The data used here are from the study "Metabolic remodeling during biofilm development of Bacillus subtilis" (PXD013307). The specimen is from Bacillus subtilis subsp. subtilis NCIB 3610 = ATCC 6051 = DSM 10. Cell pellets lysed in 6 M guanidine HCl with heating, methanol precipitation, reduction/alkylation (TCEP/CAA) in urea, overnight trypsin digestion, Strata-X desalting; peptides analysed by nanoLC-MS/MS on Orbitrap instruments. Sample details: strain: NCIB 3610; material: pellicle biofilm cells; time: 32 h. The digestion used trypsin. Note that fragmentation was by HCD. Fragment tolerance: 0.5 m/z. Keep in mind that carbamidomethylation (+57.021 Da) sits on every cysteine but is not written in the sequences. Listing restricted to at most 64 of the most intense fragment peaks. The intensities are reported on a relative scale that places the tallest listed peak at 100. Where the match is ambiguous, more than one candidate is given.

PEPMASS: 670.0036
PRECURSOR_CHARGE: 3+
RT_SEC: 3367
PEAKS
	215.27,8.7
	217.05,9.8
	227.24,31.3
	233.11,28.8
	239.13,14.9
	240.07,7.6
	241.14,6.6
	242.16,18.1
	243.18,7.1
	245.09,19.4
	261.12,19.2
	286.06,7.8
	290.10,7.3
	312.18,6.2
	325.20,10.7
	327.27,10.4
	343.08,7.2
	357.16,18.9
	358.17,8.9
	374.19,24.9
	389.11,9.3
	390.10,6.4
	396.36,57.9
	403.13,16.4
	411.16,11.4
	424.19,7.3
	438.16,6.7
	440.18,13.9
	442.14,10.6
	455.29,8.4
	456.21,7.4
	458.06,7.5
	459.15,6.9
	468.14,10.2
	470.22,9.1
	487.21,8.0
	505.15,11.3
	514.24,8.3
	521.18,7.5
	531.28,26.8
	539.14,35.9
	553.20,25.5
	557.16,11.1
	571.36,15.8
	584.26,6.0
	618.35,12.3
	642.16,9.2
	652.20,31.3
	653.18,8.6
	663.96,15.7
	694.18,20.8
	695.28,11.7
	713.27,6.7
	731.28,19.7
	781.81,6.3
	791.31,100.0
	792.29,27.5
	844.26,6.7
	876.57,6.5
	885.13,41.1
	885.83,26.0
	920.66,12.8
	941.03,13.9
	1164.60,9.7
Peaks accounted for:
  290.10 y_2+ +DR
  403.13 y_3+ +I
  531.28 y_4+ +Q
  694.18 y_5+ +Y
  791.31 y_6+ +P
  396.36 y_6++
  1164.60 y_9+ +DEE
  227.24 b_2+ +LL
  374.19 b_3+ +F
  487.21 b_4+ +I
  731.28 b_6+ +ED
  844.26 b_7+ +I
  514.24 y_4-NH3+
  713.27 b_6-H2O+
  663.96 prec-H2O+++
  695.28 y_5+ M+1
  792.29 y_6+ M+1
Putative peptide: LLFIEDIDEEPYQIDR
P(correct): 99%
Runners-up: none
Modified residues: none
Calculated mass: 2006.9837 Da
Precursor mass error: +2.6 ppm
Intensity explained: 40%
Cleavages seen: 10 of 15
Protein match: Probable murein peptide carboxypeptidase (ykfA, O34851)
Protein positions: 210-225
Species: Bacillus subtilis
Observed mass: 2006.989 Da
Order taken from the database: E5-D6, D8-E10, D15-R16